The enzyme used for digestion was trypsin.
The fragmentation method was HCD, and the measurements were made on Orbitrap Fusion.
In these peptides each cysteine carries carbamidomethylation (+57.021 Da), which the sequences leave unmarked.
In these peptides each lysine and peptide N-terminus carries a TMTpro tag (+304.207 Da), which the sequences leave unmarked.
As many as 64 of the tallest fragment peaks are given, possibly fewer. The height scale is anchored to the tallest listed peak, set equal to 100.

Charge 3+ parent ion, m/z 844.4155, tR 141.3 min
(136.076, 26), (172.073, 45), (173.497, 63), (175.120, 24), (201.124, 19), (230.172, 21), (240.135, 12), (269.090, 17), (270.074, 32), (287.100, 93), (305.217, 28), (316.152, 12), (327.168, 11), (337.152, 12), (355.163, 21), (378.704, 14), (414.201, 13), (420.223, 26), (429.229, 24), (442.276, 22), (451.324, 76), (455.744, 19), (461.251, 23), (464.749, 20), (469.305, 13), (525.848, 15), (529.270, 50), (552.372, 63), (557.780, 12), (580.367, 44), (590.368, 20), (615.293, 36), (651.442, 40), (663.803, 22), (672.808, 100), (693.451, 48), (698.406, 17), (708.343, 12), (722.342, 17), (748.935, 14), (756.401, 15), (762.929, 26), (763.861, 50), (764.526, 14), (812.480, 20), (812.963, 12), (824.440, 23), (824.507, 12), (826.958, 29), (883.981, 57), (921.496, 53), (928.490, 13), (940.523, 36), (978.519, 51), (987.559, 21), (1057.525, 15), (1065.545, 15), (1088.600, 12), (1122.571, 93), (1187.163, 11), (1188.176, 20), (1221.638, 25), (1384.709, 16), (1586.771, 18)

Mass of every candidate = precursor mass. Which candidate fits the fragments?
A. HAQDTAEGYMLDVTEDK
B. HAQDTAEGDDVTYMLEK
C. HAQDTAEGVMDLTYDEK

Choice B (HAQDTAEGDDVTYMLEK). b and y ions that find a matching peak: 10 for A, 17 for B and 11 for C.

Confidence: 0.90
Assignments: y1 (451.32), y2 (580.37), y3 (693.45), y5 (987.56), y6 (1088.60), b1 (442.28), b4 (756.40), b4++ (378.70), b5++ (429.23), b6 (928.49), b6++ (464.75), b7 (1057.53), b7++ (529.27), b8++ (557.78), b9++ (615.29), b10++ (672.81), b11++ (722.34), y11-NH3 (1586.77), b5-H2O++ (420.22), b6-H2O++ (455.74), b10-H2O++ (663.80), b12-H2O++ (763.86), internal-DVT (316.15), Imm-Y (136.08), cleaved tag (305.22)